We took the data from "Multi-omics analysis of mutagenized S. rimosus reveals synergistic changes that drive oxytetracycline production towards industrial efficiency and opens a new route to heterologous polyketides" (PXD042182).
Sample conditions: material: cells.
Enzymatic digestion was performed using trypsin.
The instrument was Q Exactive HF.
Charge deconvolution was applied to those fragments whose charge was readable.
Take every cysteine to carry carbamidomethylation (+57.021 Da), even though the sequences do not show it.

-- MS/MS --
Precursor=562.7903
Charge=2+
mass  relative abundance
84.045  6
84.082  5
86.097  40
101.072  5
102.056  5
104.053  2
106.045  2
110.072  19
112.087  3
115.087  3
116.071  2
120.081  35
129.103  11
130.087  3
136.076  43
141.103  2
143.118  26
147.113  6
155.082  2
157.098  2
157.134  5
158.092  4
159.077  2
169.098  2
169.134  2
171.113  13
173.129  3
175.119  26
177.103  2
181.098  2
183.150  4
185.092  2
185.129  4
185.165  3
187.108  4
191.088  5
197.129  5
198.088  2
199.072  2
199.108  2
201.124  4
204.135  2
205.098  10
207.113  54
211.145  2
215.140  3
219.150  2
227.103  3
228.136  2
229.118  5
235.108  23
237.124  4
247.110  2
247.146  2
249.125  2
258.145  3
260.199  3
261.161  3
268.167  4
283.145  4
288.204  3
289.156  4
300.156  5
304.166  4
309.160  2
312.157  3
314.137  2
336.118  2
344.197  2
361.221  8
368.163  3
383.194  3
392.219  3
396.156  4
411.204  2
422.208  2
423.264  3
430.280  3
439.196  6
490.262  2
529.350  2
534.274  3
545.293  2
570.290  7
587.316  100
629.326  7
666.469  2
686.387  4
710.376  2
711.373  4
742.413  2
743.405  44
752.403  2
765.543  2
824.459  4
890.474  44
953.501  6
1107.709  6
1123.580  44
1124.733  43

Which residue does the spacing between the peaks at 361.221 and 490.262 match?
The observed gap, 129.041, agrees with the residue mass of glutamate (E), 129.043.

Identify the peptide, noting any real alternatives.
AYFGVPESVR (confidence 0.99)

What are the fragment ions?
84.045 immonium E-H2O | 102.056 immonium E | 112.087 immonium R-NH3 | 120.081 immonium F | 129.103 internal GV-CO | 136.076 immonium Y | 157.098 internal GV | 158.092 y1-NH3 | 169.098 internal SV-H2O | 169.134 internal VP-CO | 175.119 y1 | 177.103 internal FG-CO | 187.108 internal SV | 197.129 internal VP | 199.108 internal PE-CO | 205.098 internal FG | 207.113 a2 | 227.103 internal PE | 235.108 b2 | 304.166 internal FGV | 314.137 internal PES | 344.197 y3-NH3 | 361.221 y3 | 368.163 internal YFG | 383.194 internal GVPE | 411.204 a4 | 439.196 b4 | 490.262 y4 | 570.290 y5-NH3 | 587.316 y5 | 686.387 y6 | 743.405 y7 | 890.474 y8

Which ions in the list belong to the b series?
b2 and b4.

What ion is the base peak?
The peak at m/z 587.316 is assigned to y5, which represents the last 5 residues (PESVR), charge 1+.